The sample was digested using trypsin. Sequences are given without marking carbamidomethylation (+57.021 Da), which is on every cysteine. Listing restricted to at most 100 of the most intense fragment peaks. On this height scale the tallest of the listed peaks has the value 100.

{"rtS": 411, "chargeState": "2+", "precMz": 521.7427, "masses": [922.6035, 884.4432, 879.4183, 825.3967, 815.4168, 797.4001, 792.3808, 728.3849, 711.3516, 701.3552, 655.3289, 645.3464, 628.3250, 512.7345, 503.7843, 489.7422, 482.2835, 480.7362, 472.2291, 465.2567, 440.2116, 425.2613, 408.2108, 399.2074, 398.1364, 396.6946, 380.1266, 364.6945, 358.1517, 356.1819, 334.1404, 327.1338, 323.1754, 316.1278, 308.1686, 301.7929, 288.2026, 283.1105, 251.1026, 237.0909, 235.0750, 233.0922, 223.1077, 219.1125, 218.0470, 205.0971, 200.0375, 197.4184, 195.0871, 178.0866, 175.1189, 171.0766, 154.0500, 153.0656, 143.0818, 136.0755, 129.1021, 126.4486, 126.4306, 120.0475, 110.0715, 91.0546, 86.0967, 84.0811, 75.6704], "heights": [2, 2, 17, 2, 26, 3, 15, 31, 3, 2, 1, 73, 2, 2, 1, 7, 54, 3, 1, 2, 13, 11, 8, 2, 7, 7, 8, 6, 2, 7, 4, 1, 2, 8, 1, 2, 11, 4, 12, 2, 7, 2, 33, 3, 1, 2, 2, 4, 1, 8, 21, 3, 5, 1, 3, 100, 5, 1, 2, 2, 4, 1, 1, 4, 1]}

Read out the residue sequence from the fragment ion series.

For the precursor at m/z 521.7427 in charge state 2+, the neutral mass is 1041.471 Da.

For the y series, read from the C-terminus and start from water plus a proton (19.018):
y1 175.1189: +156.1011 = R
y2 288.2026: +113.0837 = L/I
y3 425.2613: +137.0587 = H
y4 482.2835: +57.0222 = G
y5 645.3464: +163.0629 = Y
y6 792.3808: +147.0344 = M(+15.99)
y7 879.4183: +87.0375 = S
Delta (MH+ - last y): 163.06 = Y

b ions, from the N-terminus, starting at a proton (1.007):
b2 251.1026: +250.0953 = a gap consistent with S + Y
b3 398.1364: +147.0338 = M(+15.99)

Matched peptide: YSM(+15.99)YGHIR. Calculated mass: 1041.470 Da. The mass differences alone cannot distinguish L from I.

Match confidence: confident, 99%
Annotation: [(86.10, "immonium L/I"), (110.07, "immonium H"), (136.08, "immonium Y"), (175.12, "y1"), (195.09, "internal GH"), (223.11, "a2"), (233.09, "b2-18"), (235.08, "internal SM(+15.99)"), (251.10, "b2"), (288.20, "y2"), (323.18, "y5(2+)"), (334.14, "b3-64"), (358.15, "internal YGH"), (364.69, "y6-64(2+)"), (380.13, "b3-18"), (396.69, "y6(2+)"), (398.14, "b3"), (408.21, "y7-64(2+)"), (425.26, "y3"), (440.21, "y7(2+)"), (465.26, "y4-17"), (482.28, "y4"), (489.74, "prec-64(2+)"), (512.73, "prec-18(2+)"), (628.33, "y5-17"), (645.35, "y5"), (728.38, "y6-64"), (792.38, "y6"), (815.42, "y7-64"), (879.42, "y7")]